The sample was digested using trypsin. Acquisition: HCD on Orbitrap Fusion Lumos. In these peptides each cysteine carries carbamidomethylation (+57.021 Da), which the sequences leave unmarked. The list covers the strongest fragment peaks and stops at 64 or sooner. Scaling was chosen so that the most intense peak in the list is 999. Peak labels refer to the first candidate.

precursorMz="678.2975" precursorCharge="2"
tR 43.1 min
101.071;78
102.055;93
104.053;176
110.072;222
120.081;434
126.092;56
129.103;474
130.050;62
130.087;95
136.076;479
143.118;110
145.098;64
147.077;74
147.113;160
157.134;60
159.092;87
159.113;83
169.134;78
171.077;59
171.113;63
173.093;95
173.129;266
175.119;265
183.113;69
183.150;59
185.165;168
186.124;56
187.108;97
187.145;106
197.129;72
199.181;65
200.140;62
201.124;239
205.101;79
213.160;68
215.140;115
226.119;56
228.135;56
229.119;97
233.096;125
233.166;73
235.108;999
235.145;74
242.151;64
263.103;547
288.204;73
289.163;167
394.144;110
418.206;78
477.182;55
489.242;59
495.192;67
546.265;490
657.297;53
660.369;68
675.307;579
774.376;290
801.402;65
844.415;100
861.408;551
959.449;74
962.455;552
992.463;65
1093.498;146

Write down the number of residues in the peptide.
Length: 12 residues.

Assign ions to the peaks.
175.119: y1 +R
289.163: y2 +N
418.206: y3 +E
489.242: y4 +A
546.265: y5 +G
675.307: y6 +E
774.376: y7 +V
861.408: y8 +S
962.455: y9 +T
1093.498: y10 +M
263.103: b2 +DF
394.144: b3 +M
495.192: b4 +T
657.297: y6-H2O
477.182: b4-H2O
235.108: a2
159.113: int(SV-CO)
187.108: int(SV)
201.124: int(VE-CO)
205.101: int(MT-CO)
229.119: int(VE)
233.096: int(MT)
102.055: imm(E)
104.053: imm(M)
120.081: imm(F)

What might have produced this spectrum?
DFMTSVEGAENR (near certain)

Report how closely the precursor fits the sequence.
By calculation the m/z is 678.2984, which means an error of -1.4 ppm.

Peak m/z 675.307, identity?
The m/z 675.307 peak is y6, meaning the last 6 residues (EGAENR), charge 1+.

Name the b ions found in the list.
b2, b3 and b4.